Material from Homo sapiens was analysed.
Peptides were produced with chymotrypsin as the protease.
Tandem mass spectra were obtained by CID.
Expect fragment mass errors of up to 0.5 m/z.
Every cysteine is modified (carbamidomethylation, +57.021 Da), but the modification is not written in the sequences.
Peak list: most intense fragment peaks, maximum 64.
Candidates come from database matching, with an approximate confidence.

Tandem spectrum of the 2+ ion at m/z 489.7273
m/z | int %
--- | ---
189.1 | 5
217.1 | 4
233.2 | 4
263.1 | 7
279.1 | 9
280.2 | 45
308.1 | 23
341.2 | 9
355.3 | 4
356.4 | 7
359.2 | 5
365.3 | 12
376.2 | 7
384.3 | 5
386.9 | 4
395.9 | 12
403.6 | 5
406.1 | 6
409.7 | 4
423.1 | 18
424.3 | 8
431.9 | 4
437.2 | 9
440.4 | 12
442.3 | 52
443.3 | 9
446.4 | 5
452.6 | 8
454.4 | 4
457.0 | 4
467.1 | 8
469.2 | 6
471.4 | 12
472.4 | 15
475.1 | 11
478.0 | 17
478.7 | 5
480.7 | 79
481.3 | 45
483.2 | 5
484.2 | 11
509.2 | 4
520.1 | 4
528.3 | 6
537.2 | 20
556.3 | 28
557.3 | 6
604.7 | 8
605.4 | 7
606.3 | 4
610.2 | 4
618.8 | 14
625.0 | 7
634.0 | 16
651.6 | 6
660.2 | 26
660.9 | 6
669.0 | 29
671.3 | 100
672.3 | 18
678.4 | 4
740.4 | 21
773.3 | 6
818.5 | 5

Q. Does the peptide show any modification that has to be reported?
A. The answer is no.

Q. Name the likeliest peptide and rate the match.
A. CFDNPRGL
Assignment confidence: confident, 99%

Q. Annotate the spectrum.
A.
y2+: 189.1
a2+: 280.2
b2+: 308.1
b6++: 395.9
y7++: 409.7
b3+: 423.1
y4+: 442.3
y4+ 13C: 443.3
parent-H2O++: 480.7
a4+: 509.2
b4-NH3+: 520.1
b4+: 537.2
y5+: 556.3
y5+ 13C: 557.3
y6+: 671.3
y6+ 13C: 672.3
b6-NH3+: 773.3
y7+: 818.5

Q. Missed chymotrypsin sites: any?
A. Uncut after F2; total 1.

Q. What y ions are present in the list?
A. y2, y4, y5, y6 and y7.